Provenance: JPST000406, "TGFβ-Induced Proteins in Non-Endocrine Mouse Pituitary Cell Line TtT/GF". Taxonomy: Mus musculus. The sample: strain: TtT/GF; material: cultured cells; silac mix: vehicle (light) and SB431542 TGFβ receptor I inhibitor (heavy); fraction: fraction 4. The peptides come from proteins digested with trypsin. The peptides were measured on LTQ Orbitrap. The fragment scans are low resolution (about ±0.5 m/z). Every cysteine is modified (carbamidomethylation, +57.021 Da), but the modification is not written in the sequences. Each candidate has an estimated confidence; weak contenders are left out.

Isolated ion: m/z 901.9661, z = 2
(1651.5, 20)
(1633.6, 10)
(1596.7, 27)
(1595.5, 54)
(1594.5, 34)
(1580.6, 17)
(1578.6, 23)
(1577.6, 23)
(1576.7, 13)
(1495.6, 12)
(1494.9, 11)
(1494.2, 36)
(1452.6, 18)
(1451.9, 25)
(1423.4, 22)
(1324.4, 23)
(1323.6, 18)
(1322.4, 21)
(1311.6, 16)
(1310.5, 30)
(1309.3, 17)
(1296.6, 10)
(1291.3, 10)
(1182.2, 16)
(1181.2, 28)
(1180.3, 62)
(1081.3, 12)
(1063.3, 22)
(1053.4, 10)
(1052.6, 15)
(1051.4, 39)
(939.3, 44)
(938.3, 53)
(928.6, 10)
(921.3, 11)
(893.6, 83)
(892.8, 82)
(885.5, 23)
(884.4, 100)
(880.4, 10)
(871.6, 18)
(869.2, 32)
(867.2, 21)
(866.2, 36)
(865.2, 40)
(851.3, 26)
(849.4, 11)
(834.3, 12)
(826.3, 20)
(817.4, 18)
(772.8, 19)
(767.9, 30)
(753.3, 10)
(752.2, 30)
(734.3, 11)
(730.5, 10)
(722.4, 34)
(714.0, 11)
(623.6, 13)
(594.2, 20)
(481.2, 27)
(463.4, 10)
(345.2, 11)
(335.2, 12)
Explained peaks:
| m/z | ion |
|---|---|
| 481.2 | y4 |
| 594.2 | y5 |
| 722.4 | y6 |
| 734.3 | b7-H2O |
| 752.2 | b7 |
| 753.3 | b7+i |
| 834.3 | y7-NH3 |
| 851.3 | y7 |
| 865.2 | b8 |
| 892.8 | prec-H2O²⁺ |
| 921.3 | y8-NH3 |
| 938.3 | y8 |
| 1051.4 | y9 |
| 1052.6 | y9+i |
| 1063.3 | b10-H2O |
| 1081.3 | b10 |
| 1180.3 | y10 |
| 1181.2 | y10+i |
| 1309.3 | y11 |
| 1322.4 | b12 |
| 1323.6 | b12+i |
| 1576.7 | y14-H2O |
| 1577.6 | y14-NH3 |
| 1578.6 | y14-NH3+i |
| 1594.5 | y14 |
| 1633.6 | b15-NH3 |
Peptide: HATALEELSEQLEQAK[Label:13C(6)]
Posterior probability: 99%
Could also be: nothing close
Formula: C70[13C]6H125N21O29
Monoisotopic mass: 1801.9153 Da
Error: +1.3 ppm
Matched intensity: 44%
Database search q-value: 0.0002
From protein: Myosin-10 (Myh10, Q61879)
Location: 1201-1216
Measured neutral mass: 1801.918 Da
Residues the ladder does not order: H1-A2, T3-L5, E13-K16